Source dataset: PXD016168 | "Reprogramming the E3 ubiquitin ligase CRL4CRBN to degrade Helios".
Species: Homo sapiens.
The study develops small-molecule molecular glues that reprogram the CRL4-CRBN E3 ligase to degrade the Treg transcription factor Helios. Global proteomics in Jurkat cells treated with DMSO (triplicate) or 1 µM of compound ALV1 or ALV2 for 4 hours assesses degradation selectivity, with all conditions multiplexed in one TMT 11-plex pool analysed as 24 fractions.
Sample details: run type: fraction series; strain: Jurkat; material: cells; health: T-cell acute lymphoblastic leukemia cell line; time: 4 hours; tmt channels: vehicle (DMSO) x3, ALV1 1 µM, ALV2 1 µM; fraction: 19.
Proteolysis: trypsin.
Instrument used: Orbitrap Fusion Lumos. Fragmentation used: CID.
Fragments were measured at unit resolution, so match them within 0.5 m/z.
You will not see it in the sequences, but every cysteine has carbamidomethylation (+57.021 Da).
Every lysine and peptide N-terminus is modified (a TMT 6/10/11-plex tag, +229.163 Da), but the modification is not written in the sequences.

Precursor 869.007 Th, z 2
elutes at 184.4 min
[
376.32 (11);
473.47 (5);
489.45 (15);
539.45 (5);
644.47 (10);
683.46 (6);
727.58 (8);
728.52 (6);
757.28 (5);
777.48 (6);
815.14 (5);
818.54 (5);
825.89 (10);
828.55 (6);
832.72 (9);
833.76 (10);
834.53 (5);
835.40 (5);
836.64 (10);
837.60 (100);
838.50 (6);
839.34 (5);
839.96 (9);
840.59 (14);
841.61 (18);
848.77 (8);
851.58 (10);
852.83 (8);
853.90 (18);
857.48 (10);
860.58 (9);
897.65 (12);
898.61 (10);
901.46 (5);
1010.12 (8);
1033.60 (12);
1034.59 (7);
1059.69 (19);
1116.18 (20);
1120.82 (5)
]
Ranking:
1. ALAELLGPYGM[+15.9949]K [65%]
2. RGSTLASSSERK [10%]
The fragments do not clearly separate these candidates.
Fragment annotation, taking the likeliest candidate: 376.32 y1; 727.58 b5; 840.59 y5 or b6; 897.65 b7 or y6